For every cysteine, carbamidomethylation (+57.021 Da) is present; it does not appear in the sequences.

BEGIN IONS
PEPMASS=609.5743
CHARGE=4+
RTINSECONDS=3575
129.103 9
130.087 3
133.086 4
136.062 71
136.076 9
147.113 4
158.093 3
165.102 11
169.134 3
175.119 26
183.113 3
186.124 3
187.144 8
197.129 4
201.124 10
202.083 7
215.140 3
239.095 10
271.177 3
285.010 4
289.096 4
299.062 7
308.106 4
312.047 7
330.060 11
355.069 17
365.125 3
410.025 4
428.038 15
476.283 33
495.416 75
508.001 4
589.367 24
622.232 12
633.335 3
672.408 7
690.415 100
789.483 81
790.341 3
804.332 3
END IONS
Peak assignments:
175.119: y(1)
476.283: y(4)
589.367: y(5)
271.177: y(2)-NH3
186.124: y(3)-H2O++
158.093: a(3)
136.076: Imm-Y
Peptide: GAGAQLMQAARYWAASRGLSTLR
Assignment confidence: 60%
Precursor neutral mass: 2434.268 Da

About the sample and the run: enzyme=trypsin.